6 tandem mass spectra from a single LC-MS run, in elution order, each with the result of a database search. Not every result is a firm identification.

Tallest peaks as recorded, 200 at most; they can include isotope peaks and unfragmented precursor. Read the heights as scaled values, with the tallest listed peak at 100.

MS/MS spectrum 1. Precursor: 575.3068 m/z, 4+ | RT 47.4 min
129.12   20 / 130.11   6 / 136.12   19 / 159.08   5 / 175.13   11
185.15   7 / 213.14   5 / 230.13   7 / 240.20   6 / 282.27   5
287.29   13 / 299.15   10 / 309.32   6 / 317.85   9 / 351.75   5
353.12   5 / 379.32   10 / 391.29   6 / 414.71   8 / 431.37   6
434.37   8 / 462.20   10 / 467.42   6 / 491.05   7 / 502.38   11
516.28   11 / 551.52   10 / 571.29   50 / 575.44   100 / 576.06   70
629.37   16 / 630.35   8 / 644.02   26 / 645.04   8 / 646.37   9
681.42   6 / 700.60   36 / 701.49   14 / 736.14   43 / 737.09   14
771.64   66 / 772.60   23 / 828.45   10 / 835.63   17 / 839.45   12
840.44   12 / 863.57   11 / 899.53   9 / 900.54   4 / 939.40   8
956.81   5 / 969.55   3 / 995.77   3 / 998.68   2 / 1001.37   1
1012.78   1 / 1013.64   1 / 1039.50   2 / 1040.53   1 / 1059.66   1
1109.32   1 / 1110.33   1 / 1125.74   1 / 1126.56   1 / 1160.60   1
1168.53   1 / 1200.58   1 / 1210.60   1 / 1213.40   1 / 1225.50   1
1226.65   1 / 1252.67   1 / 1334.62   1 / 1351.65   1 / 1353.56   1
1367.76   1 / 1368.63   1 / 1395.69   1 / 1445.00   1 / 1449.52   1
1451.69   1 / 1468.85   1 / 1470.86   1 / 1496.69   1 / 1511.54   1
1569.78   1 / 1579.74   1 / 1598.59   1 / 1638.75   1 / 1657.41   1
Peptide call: N(deam)SAVTEWVLQELVAKLEDPR, 30% / NSAVTEWVLQ(deam)ELVAKLEDPR, 10% / anything else, 60%
Assignments (top candidate):
- imm(W), 159.08
- y_1, 175.13
- b_2-H2O, 185.15
- y_6^2+, 379.32
- y_7^2+, 414.71
- y_4, 516.28
- y_5, 629.37
- y_5 M+1, 630.35
- b_13^2+, 736.14
- b_14^2+, 771.64
- y_7, 828.45
- b_15^2+, 835.63
- y_14-H2O^2+, 839.45
- b_17^2+, 956.81
- y_18-H2O^2+, 1039.50

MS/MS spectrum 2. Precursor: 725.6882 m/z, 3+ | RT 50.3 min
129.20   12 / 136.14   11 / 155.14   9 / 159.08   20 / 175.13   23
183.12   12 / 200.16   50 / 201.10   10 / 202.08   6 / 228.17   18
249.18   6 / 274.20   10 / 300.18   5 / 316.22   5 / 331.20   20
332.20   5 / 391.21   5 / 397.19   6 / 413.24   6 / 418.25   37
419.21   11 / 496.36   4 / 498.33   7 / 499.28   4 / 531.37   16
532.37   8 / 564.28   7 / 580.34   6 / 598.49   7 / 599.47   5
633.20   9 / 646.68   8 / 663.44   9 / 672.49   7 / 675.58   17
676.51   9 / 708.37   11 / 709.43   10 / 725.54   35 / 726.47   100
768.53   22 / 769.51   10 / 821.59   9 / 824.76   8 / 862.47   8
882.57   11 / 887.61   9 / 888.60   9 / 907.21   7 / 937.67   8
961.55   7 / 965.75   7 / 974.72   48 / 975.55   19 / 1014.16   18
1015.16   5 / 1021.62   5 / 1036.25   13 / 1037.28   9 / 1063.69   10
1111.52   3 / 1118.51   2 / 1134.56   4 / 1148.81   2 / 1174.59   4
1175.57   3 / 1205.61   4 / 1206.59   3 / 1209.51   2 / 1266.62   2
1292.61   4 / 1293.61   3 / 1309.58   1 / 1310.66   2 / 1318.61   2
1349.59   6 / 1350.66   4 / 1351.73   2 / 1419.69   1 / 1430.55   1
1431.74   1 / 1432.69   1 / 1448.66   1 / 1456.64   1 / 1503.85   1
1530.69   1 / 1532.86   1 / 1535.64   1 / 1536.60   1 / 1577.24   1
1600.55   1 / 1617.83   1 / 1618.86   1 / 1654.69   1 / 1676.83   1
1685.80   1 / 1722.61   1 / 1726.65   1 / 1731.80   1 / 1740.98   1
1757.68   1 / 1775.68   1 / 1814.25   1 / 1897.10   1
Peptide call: NLGQNLWGPHRYGC(triox)LSGVR, 80% / anything else, 20%
Assignments:
- imm(Y), 136.14
- imm(W), 159.08
- y_1, 175.13
- a_2, 200.16
- b_2, 228.17
- y_2, 274.20
- y_3, 331.20
- b_4, 413.24
- y_4, 418.25
- y_4 M+1, 419.21
- y_5, 531.37
- y_10^2+, 598.49
- y_11^2+, 646.68
- y_12^2+, 675.58
- y_13^2+, 768.53
- y_14^2+, 824.76
- y_17^2+, 974.72
- y_11, 1292.61
- y_11 M+1, 1293.61
- y_12, 1349.59
- y_12 M+1, 1350.66

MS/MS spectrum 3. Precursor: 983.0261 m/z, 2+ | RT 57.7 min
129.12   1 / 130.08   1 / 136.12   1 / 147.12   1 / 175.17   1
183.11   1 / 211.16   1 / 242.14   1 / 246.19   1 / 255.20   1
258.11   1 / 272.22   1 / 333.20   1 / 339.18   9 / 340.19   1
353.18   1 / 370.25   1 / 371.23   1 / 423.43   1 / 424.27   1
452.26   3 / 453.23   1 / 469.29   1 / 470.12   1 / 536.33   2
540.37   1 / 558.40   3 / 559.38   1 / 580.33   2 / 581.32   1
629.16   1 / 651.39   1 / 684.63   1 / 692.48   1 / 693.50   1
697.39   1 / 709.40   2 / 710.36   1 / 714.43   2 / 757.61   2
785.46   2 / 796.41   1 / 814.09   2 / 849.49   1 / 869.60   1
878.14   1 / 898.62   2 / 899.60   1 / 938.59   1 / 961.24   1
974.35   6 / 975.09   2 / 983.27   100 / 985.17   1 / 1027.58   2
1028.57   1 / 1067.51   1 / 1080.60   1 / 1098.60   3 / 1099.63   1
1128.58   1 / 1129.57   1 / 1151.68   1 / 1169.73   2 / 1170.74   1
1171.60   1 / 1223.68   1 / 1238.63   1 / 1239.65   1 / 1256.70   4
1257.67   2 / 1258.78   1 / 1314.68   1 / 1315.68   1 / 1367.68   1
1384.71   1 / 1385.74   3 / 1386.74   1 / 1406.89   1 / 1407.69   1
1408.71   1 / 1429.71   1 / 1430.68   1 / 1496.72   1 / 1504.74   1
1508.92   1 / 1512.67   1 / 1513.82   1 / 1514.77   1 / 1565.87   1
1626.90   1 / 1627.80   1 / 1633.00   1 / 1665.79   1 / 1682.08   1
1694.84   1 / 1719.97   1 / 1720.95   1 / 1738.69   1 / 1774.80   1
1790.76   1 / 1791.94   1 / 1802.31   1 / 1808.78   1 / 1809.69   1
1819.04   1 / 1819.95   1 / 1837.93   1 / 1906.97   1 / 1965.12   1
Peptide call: PVQMQ(deam)QPGAELVKPGASVK, 25% / PVQMQQ(deam)PGAELVKPGASVK, 10% / PVQ(deam)MQQPGAELVKPGASVK, 5% / anything else, 60%
Assignments (top candidate):
- y_1-H2O, 129.12
- y_1, 147.12
- y_2, 246.19
- y_3, 333.20
- y_6-H2O, 540.37
- y_6, 558.40
- y_6 M+1, 559.38
- y_8, 785.46
- b_8-H2O, 849.49
- y_9, 898.62
- y_9 M+1, 899.60
- b_9, 938.59
- precursor-H2O^2+, 974.35
- y_10, 1027.58
- y_10 M+1, 1028.57
- b_10, 1067.51
- y_11-H2O, 1080.60
- y_11, 1098.60
- y_11 M+1, 1099.63
- b_13, 1407.69
- b_13 M+1, 1408.71
- b_14, 1504.74

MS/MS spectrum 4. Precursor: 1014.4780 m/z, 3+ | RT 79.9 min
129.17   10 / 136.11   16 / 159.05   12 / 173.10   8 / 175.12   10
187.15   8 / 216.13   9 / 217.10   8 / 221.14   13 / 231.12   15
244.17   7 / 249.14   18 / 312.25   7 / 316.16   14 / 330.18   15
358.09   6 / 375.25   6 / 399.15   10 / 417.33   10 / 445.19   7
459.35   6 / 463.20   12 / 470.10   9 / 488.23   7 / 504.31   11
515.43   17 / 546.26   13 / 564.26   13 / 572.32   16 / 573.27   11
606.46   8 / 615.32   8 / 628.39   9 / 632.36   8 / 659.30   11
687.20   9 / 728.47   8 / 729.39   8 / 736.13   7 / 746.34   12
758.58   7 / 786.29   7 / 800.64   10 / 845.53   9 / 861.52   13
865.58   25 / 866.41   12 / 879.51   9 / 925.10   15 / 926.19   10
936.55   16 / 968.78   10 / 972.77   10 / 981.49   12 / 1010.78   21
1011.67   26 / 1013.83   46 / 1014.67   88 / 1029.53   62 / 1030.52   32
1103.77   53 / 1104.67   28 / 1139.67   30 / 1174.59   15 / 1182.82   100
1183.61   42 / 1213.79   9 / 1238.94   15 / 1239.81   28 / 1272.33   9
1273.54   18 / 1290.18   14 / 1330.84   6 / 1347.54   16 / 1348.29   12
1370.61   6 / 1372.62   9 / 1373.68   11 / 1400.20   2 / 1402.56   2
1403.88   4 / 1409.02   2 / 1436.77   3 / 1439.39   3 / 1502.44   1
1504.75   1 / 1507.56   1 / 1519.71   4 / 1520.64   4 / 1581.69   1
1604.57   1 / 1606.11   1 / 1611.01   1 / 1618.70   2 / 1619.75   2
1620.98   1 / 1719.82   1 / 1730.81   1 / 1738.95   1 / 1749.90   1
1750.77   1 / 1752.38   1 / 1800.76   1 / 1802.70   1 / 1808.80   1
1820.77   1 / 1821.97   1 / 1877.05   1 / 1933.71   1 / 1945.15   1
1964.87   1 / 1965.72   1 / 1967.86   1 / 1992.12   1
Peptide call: FTVDTISAGQGDVMVFVEDPEGNKEEAR isolated at M+1, 45% / FTVDTISAGQ(deam)GDVMVFVEDPEGNKEEAR, 35% / anything else, 20%
Protein match: Filamin-B (Flnb, Q80X90)
Assignments (top candidate):
- y_1, 175.12
- a_2, 221.14
- b_2-H2O, 231.12
- b_2, 249.14
- b_3-H2O, 330.18
- y_3-NH3, 358.09
- y_3, 375.25
- b_4-H2O, 445.19
- b_4, 463.20
- y_4, 504.31
- y_9^2+, 515.43
- b_5-H2O, 546.26
- b_5, 564.26
- y_5-NH3, 615.32
- y_5, 632.36
- b_6-H2O, 659.30
- y_6-H2O, 728.47
- y_6-NH3, 729.39
- y_20^3+, 736.13
- y_6, 746.34
- y_7-NH3, 786.29
- y_16^2+, 925.10
- y_9, 1029.53
- y_9 M+1, 1030.52
- y_20^2+, 1103.77
- b_12-H2O, 1174.59
- y_22^2+, 1182.82
- y_23^2+, 1238.94
- y_11, 1273.54
- y_25^2+, 1347.54
- y_12, 1372.62
- y_13, 1519.71
- y_13 M+1, 1520.64
- y_14, 1618.70
- y_14 M+1, 1619.75

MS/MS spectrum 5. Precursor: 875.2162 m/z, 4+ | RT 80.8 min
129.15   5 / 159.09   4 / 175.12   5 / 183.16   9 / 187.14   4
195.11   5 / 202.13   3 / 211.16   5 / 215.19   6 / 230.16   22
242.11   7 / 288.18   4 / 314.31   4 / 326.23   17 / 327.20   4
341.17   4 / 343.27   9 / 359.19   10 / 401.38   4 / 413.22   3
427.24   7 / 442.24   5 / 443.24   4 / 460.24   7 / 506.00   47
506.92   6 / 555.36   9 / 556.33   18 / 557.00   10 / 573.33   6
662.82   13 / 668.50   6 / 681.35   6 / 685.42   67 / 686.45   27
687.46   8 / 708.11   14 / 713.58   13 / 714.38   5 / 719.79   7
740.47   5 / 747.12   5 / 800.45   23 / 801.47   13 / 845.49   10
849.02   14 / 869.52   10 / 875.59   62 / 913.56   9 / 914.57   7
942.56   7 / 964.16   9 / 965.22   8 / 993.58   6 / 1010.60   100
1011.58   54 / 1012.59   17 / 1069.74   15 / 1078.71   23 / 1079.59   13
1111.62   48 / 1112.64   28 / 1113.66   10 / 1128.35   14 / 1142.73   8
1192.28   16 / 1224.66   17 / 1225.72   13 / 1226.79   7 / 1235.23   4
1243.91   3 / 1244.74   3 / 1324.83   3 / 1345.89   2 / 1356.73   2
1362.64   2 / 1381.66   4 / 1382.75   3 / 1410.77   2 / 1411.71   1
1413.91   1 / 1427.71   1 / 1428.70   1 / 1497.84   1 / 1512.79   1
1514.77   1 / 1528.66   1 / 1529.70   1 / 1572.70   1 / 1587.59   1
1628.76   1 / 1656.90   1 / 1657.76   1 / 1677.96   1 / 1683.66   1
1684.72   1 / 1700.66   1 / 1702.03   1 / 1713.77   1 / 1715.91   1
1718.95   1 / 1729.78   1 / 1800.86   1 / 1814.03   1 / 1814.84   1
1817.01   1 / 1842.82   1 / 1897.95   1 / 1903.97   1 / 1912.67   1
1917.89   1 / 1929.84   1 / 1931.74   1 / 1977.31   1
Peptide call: TQETILQQRPSVFQGTNGTSVITPLDPTAQLR isolated at M+1, 90%
Elemental formula: C151H250N44O51; Monoisotopic mass: 3495.8322 Da; Bonds covered: 16 of 31; Protein match: Nuclear receptor corepressor 1 (Ncor1, Q60974)
Assignments:
- y_1, 175.12
- a_2, 202.13
- b_2, 230.16
- y_2, 288.18
- b_3-H2O, 341.17
- y_6^2+, 343.27
- b_3, 359.19
- b_4-H2O, 442.24
- b_4, 460.24
- y_9^2+, 506.00
- b_5-H2O, 555.36
- y_10^2+ or b_5-NH3, 556.33
- b_5, 573.33
- y_6, 685.42
- y_7, 800.45
- y_7 M+1, 801.47
- y_8, 913.56
- y_8 M+1, 914.57
- b_8, 942.56
- y_9, 1010.60
- y_9 M+1, 1011.58
- b_20-H2O^2+, 1078.71
- y_10, 1111.62
- y_10 M+1, 1112.64
- b_21-H2O^2+, 1128.35
- y_22-H2O^2+, 1142.73
- y_11, 1224.66
- y_11 M+1, 1225.72
- b_23-H2O^2+, 1235.23
- b_12, 1381.66
- b_12 M+1, 1382.75
- y_13, 1410.77
- y_13 M+1, 1411.71
- b_14, 1656.90
- b_14 M+1, 1657.76

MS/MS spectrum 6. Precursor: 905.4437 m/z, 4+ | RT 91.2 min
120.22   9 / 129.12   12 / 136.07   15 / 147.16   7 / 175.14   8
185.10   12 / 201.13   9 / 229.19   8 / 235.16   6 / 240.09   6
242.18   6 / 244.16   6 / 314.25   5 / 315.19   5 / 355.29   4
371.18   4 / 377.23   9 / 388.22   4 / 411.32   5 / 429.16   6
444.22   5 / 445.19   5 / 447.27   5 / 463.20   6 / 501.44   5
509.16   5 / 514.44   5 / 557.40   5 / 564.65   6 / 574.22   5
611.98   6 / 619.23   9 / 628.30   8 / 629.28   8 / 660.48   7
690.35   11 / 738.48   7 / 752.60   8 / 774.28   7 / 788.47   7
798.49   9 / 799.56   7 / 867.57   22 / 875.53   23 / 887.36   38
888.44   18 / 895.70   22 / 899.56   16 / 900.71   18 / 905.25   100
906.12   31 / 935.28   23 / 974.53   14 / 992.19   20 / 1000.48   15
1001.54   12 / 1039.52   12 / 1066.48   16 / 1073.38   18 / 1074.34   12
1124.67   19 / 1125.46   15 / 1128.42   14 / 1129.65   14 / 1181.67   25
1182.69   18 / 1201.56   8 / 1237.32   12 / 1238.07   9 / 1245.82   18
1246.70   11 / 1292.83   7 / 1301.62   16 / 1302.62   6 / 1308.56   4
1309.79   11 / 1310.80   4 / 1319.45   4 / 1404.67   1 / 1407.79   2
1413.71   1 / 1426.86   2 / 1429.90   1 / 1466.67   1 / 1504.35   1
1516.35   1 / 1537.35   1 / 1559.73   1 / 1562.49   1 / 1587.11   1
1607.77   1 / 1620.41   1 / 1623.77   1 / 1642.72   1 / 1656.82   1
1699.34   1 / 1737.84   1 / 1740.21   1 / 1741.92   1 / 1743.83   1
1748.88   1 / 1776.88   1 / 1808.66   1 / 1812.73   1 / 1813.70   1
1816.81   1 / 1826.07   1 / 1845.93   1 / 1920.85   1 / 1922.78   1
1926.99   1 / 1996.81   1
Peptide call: SNEKDLEAIQQNCYLMTAEELKFGSDGLITEK isolated at M+1, 98%
Elemental formula: C155H249N39O56S2; Monoisotopic mass: 3616.7277 Da; Bonds covered: 15 of 31; Protein match: CDK5 regulatory subunit-associated protein 2 (Cdk5rap2, Q8K389)
Assignments:
- imm(F), 120.22
- y_1-H2O, 129.12
- imm(Y), 136.07
- y_1, 147.16
- y_3, 377.23
- y_7^2+, 388.22
- b_8^2+, 444.22
- b_10^2+, 564.65
- b_5, 574.22
- y_6, 660.48
- b_15^2+, 875.53
- b_8, 887.36
- b_8 M+1, 888.44
- y_17^2+, 935.28
- b_9, 1000.48
- b_9 M+1, 1001.54
- y_10, 1066.48
- y_19^2+, 1073.38
- y_20^2+, 1124.67
- b_10, 1128.42
- y_21^2+, 1181.67
- y_22^2+, 1245.82
- y_23^2+, 1309.79
- y_26^2+, 1466.67
- y_16, 1737.84

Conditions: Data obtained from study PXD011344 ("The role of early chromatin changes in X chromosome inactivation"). The biological material was derived from Mus musculus. Conditions of this sample: strain: TX1072 female embryonic stem cell line or derived clone; material: embryonic stem cell nuclear extract; extract: anti-FLAG immunoprecipitation, on-bead digest. Digest: trypsin. Peptides were fragmented with HCD and the spectra were recorded on Orbitrap Fusion. Fragments were measured at unit resolution, so match them within 0.5 m/z.